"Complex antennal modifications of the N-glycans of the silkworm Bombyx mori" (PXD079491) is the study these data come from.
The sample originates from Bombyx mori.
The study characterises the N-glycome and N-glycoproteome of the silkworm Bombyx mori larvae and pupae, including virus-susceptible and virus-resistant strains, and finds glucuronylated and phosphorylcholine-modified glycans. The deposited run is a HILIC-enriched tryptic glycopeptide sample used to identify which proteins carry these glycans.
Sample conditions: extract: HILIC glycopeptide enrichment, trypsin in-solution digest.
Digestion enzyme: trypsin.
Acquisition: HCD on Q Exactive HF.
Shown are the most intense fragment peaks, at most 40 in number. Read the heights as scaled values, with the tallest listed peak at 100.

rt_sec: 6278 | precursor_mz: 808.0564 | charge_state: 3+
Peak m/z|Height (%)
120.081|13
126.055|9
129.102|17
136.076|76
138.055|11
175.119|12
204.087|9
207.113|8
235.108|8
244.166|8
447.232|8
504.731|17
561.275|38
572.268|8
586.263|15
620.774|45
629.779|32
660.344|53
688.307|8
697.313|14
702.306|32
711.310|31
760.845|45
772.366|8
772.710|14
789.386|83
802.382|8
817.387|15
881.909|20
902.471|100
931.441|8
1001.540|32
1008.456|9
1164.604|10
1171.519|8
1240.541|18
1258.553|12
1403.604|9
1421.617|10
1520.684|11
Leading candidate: FTHLQHEDYSYVIEVNNTGR
Match probability: 0.99
Modified residues: none | Molecular formula: C107H156N30O35 | Intensity explained: 87% | Source protein: tyrosinase (A0A8R2R5Q3) | Location: 476-495 | Taxon: Bombyx mori | Residues whose order the peaks leave open: F1-D8, N17-G19
Ions assigned: Imm-F = 120.081 | Imm-Y = 136.076 | y(1) = 175.119 | y(4) = 447.232 | b(8)^2+ = 504.731 | y(5) = 561.275 | b(9)^2+ = 586.263 | b(10)-H2O^2+ = 620.774 | b(10)^2+ = 629.779 | y(6) = 660.344 | b(11)-H2O^2+ = 702.306 | b(11)^2+ = 711.310 | b(12)^2+ = 760.845 | y(7)-NH3 = 772.366 | y(7) = 789.386 | precursor-NH3^3+ = 802.382 | b(13)^2+ = 817.387 | b(14)^2+ = 881.909 | y(8) = 902.471 | b(15)^2+ = 931.441 | y(9) = 1001.540 | b(8) = 1008.456 | y(10) = 1164.604 | b(9) = 1171.519 | b(10)-H2O = 1240.541 | b(10) = 1258.553 | b(11)-H2O = 1403.604 | b(11) = 1421.617 | b(12) = 1520.684